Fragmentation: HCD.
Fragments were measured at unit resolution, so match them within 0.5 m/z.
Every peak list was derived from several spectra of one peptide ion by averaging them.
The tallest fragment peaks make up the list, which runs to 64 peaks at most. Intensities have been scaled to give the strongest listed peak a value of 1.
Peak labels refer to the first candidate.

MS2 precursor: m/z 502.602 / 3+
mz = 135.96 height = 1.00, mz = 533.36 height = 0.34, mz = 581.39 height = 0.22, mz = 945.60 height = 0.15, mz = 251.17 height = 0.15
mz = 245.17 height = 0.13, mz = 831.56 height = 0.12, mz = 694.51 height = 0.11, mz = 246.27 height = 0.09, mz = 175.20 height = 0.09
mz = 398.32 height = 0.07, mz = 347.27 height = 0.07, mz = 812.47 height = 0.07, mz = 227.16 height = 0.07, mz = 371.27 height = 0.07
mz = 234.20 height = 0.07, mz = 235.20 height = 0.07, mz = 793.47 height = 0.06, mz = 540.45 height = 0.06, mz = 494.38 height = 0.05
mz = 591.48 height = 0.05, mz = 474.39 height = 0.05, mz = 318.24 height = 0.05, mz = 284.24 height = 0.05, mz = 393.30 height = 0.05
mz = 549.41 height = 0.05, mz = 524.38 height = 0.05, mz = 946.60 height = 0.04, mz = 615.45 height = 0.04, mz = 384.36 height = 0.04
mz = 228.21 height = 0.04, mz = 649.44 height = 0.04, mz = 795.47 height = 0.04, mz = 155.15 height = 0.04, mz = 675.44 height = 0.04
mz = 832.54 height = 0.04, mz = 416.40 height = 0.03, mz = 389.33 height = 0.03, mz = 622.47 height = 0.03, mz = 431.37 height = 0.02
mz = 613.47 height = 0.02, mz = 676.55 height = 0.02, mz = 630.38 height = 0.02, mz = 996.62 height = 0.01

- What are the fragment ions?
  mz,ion
246.27,y2 +VK
347.27,y3 +T
494.38,y4 +F
581.39,y5 +S
694.51,y6 +L
831.56,y7 +H
416.40,y7++
945.60,y8 +N
675.44,b5
812.47,b6 +H
795.47,b6-NH3
135.96,immonium Y
832.54,y7 isotope
946.60,y8 isotope

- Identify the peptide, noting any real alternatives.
  * YFIHNHLSFTVK, confident